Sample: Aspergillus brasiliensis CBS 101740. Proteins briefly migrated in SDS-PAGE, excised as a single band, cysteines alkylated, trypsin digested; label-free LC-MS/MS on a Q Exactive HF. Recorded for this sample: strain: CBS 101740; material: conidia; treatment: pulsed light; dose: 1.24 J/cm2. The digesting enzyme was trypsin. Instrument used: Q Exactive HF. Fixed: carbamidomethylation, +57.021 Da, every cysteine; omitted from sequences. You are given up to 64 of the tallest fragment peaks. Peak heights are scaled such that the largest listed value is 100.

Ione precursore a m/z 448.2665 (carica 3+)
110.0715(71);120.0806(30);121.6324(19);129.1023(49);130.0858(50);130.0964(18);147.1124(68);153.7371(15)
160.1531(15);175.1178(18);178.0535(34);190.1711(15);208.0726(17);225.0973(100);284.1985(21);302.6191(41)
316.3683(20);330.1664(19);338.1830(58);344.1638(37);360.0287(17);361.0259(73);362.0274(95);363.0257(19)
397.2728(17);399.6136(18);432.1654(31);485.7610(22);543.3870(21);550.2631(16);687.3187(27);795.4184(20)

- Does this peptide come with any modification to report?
  No, there is none to report.

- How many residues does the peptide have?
  Its length is 12 residues.

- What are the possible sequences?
  SHLPDHILGLIK
Assignment confidence: 0.99

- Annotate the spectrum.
  147.1124: y1 +K; 543.3870: y5; 397.2728: y7++ +HI; 225.0973: b2 +SH; 338.1830: b3 +L; 550.2631: b5 +PD; 687.3187: b6 +H; 344.1638: b6++; 485.7610: b9++ +ILG; 129.1023: y1-H2O; 130.0858: y1-NH3; 284.1985: internal ILG; 110.0715: H immonium